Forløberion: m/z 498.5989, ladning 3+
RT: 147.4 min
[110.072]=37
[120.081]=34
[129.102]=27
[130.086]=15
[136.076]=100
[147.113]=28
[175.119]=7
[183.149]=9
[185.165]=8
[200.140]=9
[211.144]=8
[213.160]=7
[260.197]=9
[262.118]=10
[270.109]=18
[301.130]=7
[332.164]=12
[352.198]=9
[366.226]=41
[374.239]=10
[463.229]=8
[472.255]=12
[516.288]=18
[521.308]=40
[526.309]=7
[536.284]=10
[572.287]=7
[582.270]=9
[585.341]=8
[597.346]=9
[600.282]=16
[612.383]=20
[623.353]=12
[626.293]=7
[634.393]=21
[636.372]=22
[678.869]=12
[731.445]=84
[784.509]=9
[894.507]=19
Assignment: M[+15.9949]TTLHYPLFNIK (firm)
Monoisotopic mass: 1492.7748 Da | Bonds covered: 9 of 11 | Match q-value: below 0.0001 | Protein: Lon protease homolog, mitochondrial (Lon, Q7KUT2) | Taxon: Drosophila melanogaster | Observed mass: 1492.775 Da | Order taken from the database: M1-T2, T3-L4
Interpreted peaks:
imm H	110.072
imm F	120.081
y1-H2O	129.102
y1-NH3	130.086
imm Y	136.076
y1	147.113
internal PL-CO	183.149
internal PL	211.144
y2	260.197
internal FN	262.118
internal HY	301.130
internal TLH	352.198
y6²⁺	366.226
y3	374.239
internal PLFN	472.255
y8²⁺	516.288
y4	521.308
b5-CH4SO	536.284
a5	572.287
b5-H2O	582.270
internal PLFNI	585.341
b5	600.282
y10²⁺	623.353
y5	634.393
y6	731.445
y7	894.507

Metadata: Source organism: Drosophila melanogaster. Sample details: strain: S2R+; material: cells; genotype: control knockdown (lacZ dsRNA). The digestion used trypsin. Instrument: Q Exactive Plus; fragmentation: HCD.